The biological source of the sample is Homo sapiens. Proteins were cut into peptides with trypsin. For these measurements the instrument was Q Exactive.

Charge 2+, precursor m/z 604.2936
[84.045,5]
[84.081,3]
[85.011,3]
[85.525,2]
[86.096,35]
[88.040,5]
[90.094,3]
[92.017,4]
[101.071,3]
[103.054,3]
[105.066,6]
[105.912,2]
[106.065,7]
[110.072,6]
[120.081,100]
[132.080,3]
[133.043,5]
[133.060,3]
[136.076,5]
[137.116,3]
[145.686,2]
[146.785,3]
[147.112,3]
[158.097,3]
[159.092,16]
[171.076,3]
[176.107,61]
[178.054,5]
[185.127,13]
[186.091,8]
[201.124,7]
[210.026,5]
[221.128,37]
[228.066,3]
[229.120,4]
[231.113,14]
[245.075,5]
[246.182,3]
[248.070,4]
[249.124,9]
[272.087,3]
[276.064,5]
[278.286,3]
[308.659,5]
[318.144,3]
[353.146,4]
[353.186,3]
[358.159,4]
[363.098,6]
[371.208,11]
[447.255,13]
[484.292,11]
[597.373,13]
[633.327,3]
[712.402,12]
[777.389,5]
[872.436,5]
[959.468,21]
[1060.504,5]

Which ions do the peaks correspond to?
86.096 is immonium L/I; 88.040 is immonium D; 120.081 is immonium F; 133.043 is immonium C(cam); 159.092 is immonium W; 185.127 is y1; 201.124 is int DL-CO; 221.128 is a2; 229.120 is int DL; 231.113 is b2-H2O; 248.070 is int SC(cam); 249.124 is b2; 276.064 is int C(cam)D; 318.144 is b3-H2O; 363.098 is int SC(cam)D; 371.208 is y2; 484.292 is y3; 597.373 is y4; 712.402 is y5; 872.436 is y6; 959.468 is y7; 1060.504 is y8

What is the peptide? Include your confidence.
FTSC(cam)DLLWR(+10), 0.99

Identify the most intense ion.
Ion: immonium F. m/z: 120.081. Corresponds to the immonium ion of phenylalanine.

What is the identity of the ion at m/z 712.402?
It is y5 at m/z 712.402: the last 5 residues (DLLWR), charge 1+.